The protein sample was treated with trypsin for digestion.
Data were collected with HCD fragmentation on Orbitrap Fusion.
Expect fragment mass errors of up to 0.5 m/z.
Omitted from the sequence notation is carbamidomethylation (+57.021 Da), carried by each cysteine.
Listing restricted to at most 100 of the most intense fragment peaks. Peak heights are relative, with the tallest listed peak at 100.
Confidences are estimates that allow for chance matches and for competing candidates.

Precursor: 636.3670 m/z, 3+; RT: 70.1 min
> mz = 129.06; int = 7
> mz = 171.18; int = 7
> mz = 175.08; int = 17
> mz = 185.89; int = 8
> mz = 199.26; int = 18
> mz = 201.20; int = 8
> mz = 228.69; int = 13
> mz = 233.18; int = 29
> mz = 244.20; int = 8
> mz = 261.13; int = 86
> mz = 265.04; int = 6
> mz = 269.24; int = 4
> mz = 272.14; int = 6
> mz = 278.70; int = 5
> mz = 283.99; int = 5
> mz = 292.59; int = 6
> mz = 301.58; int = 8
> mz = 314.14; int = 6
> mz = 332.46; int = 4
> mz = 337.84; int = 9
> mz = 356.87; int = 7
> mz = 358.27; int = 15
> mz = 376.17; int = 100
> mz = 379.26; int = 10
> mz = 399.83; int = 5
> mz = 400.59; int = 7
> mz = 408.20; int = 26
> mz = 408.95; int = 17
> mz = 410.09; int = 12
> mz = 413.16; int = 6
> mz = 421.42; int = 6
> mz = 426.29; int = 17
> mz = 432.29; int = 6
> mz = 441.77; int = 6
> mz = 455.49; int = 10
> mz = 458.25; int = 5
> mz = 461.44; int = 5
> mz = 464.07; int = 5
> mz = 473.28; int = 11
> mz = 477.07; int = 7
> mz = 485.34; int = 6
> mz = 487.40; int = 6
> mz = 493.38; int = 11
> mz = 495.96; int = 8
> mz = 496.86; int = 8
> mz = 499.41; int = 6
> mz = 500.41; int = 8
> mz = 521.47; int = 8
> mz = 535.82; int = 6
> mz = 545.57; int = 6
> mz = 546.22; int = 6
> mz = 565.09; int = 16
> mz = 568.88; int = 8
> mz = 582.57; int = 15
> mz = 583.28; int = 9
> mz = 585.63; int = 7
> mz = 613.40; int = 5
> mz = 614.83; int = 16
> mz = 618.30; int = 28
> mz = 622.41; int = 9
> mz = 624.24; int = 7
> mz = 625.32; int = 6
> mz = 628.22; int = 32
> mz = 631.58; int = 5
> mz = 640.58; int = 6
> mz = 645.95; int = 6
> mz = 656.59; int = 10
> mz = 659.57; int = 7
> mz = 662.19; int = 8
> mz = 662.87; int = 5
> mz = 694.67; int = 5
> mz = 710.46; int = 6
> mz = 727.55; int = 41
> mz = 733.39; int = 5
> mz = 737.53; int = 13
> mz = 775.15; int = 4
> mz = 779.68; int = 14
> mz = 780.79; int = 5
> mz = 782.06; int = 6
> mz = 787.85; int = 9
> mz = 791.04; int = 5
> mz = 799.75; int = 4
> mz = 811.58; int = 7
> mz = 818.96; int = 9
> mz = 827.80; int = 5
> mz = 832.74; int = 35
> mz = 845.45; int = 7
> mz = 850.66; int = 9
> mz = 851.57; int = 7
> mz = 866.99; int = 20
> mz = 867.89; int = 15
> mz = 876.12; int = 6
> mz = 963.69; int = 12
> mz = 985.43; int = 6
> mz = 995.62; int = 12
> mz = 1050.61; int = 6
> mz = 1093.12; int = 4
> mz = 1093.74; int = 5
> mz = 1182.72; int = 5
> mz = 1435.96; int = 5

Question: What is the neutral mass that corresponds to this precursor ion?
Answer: It is 1906.079 Da, since (m/z − 1.00728) × 3 gives that value.

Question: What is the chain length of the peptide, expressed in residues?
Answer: 18 residues in total.

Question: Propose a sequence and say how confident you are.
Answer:
#1 IIARPIDALEAAAEAARR (0.99)

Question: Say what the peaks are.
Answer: 175.08 y1 | 473.28 y4 | 408.20 y8^2 | 565.09 y11^2 | 622.41 y12^2 | 727.55 y14^2 | 779.68 b7 | 850.66 b8 | 963.69 b9 | 582.57 b11^2 | 618.30 b12^2 | 866.99 b17^2 | 455.49 y4-H2O | 199.26 a2 | 780.79 b7 13C

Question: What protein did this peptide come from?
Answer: Glycerate kinase (KEC54_15440, A0AAX3WA75), residues 267 to 284 (not unique: other genes encoding it, 2).

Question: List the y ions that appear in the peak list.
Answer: y1, y4, y8, y11, y12 and y14.

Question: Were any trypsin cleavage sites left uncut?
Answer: The peptide has 1, after R17.

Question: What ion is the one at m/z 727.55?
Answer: m/z: 727.55 | Ion: y14^2 | Description: the last 14 residues (PIDALEAAAEAARR), charge 2+